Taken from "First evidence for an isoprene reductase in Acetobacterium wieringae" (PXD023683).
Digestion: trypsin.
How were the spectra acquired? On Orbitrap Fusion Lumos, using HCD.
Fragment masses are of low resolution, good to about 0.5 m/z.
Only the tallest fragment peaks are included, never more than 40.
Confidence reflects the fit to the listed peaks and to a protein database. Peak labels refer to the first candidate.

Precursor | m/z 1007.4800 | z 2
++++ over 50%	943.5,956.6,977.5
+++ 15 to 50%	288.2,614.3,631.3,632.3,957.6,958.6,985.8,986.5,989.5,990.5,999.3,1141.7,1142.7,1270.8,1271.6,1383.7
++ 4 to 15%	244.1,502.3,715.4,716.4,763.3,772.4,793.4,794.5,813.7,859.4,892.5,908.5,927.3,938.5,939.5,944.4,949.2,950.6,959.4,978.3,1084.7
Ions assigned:
mz,ion
956.6,y10+
631.3,b5+
1141.7,y12+
1270.8,y13+
957.6,y10+ isotope
1271.6,y13+ isotope
632.3,b5+ isotope
1142.7,y12+ isotope
1383.7,y14+
614.3,b5-NH3+
939.5,y10-NH3+
859.4,y9+
502.3,b4+
1084.7,y11+
244.1,y2-NH3+
938.5,y10-H2O+
715.4,y7+
772.4,y8+
Leading candidate: (carb)-TNENEIEGKPSGPASAQNK
Est. probability: 85%
Runners-up: another sequence or form (15%)
Mods: carbamylation on the N-terminus | Chemical formula: C81H132N26O34 | Calculated monoisotopic mass: 2012.9399 Da | Mass error: +2.7 ppm | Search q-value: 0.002 | Neutral mass: 2012.945 Da | Residues whose order the peaks leave open: T1-N4, P13-K19